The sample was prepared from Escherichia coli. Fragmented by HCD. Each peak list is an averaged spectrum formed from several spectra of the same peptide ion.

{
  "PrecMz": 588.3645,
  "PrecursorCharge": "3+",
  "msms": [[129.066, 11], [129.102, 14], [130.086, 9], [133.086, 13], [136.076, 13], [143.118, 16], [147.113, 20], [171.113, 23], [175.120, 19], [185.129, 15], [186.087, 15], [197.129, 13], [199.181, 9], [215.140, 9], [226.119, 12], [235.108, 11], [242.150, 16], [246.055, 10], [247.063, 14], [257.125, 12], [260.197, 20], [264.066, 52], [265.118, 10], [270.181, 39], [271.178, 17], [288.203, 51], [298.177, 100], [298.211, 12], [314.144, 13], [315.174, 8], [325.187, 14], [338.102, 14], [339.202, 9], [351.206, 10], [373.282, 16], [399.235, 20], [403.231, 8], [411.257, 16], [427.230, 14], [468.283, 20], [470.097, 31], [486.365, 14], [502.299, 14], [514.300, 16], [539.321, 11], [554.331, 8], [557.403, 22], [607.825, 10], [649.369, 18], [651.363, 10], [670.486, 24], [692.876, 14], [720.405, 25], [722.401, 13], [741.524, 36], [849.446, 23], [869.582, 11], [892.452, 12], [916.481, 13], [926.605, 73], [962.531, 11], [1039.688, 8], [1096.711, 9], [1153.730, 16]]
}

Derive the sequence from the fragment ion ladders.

Precursor m/z 588.3645 at 3+ works out to 1762.072 Da neutral mass.

From a start of water plus a proton (19.018), the y ions read from the C-terminal end:
y1 147.113: +128.095 = K
y2 260.197: +113.084 = L/I
y3 373.282: +113.085 = L/I
y4 486.365: +113.083 = L/I
y5 557.403: +71.038 = A
y6 670.486: +113.083 = L/I
y7 741.524: +71.038 = A
y8 869.582: +128.058 = Q
y9 926.605: +57.023 = G
y10 1039.688: +113.083 = L/I
y11 1096.711: +57.023 = G
y12 1153.730: +57.019 = G
Final y -> MH+: 609.35 = a gap, left open

b series (read from the N-terminus; start 1.007, a proton):
b ion 298.177: +297.170 = a gap, left open
b ion 411.257: +113.080 = L/I
b ion 468.283: +57.026 = G
b ion 539.321: +71.038 = A

b 539.321 plus y 1153.730 differs from the neutral mass plus two protons by 71.04 = A

Result: {297.170}LGAAGGLGQALALLLK, incomplete where a mass is shown. Read L as L or I.

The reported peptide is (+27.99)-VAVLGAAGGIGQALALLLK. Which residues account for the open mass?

297.170 Da is (+27.99)-VAV, whose residues add up to 297.169.
The whole peptide comes to 1762.072 Da, against 1762.072 measured.

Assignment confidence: very strong
Interpreted peaks:
298.18 b3
926.61 y9
270.18 a3
741.52 y7
670.49 y6
171.11 a2
557.40 y5
147.11 y1
260.20 y2
468.28 b5
649.37 b8-H2O
1153.73 y12
242.15 int. LGA
411.26 b4
373.28 y3
185.13 int. AL
186.09 int. GQ
486.37 y4
129.10 y1-H2O
298.21 int. LAL
257.13 int. GQA
869.58 y8
129.07 int. GA
539.32 b6
130.09 y1-NH3
1096.71 y11
1039.69 y10